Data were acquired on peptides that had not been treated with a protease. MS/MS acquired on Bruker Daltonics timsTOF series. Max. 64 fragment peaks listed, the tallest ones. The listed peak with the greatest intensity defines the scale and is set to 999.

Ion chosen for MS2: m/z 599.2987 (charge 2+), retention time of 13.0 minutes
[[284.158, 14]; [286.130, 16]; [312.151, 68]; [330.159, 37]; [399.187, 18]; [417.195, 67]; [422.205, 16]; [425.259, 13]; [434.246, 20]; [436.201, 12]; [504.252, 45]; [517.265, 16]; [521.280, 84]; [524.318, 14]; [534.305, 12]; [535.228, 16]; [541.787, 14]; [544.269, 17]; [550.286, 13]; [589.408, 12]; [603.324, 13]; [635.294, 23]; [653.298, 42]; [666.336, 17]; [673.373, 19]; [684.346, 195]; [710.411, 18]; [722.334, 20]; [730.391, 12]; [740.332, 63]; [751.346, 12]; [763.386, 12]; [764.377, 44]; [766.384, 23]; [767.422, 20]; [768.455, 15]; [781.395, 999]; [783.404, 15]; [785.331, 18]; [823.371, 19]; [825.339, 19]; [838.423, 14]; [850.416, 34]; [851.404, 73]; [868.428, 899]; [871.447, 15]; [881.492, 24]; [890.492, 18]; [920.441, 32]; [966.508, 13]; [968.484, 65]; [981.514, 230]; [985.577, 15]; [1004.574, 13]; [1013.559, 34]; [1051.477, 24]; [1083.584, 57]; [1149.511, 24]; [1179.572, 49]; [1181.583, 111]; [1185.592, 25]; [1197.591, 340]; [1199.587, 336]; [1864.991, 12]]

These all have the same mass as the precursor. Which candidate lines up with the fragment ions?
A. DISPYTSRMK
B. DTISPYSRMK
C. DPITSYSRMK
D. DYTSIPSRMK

B, that is, DTISPYSRMK.

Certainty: confident, 99%
Ions assigned:
y3 434.246
y4 521.280
y5 684.346
y6 781.395
y7 868.428
y8 981.514
y9²⁺ 541.787
b3 330.159
b4 417.195
b8 920.441
b9 1051.477
y4-NH3 504.252
y5-H2O 666.336
y6-H2O 763.386
y6-NH3 764.377
y7-H2O 850.416
y7-NH3 851.404
b3-H2O 312.151
b4-H2O 399.187
parent 1197.591
PYSRM internal 635.294